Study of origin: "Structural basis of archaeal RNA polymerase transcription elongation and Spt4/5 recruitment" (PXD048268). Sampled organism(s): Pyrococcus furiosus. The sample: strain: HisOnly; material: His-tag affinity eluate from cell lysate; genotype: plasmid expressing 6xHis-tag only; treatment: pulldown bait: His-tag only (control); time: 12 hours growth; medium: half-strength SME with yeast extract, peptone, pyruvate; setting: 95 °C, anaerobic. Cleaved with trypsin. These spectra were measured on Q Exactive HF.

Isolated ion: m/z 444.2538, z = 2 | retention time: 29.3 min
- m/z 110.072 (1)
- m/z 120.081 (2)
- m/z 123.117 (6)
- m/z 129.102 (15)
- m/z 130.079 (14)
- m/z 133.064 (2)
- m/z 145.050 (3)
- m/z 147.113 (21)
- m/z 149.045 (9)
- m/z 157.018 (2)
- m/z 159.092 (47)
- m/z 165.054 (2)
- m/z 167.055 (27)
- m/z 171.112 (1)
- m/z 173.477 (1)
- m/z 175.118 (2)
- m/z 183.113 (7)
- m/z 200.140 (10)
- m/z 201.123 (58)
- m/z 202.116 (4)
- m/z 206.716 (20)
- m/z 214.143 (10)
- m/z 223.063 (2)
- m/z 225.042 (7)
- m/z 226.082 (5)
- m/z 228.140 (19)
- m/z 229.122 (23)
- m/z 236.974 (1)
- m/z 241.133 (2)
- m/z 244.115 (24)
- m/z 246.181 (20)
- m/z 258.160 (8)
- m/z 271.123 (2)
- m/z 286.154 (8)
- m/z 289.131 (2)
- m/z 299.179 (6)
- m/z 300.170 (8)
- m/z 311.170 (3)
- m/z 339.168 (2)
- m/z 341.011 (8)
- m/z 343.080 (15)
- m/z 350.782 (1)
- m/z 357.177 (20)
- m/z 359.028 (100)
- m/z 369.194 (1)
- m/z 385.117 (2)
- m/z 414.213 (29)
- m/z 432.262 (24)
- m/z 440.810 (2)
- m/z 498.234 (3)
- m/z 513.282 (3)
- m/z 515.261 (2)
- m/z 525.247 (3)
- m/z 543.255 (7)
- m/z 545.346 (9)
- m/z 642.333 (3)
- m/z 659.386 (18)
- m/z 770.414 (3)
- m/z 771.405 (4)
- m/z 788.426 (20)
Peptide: VENLWVK [confident]
Calculated monoisotopic mass: 886.4913 Da
Share of listed intensity explained: 48%
Backbone bonds with an ion: 6 of 6
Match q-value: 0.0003
Interpreted peaks: y1-H2O (129.10), y1 (147.11), immonium W (159.09), a2 (201.12), b2 (229.12), y2 (246.18), int. ENL-H2O (339.17), int. ENL (357.18), int. NLW (414.21), y3 (432.26), int. NLWV (513.28), int. ENLW (543.26), y4 (545.35), b5 (642.33), y5 (659.39), y6-H2O (770.41), y6-NH3 (771.41), y6 (788.43)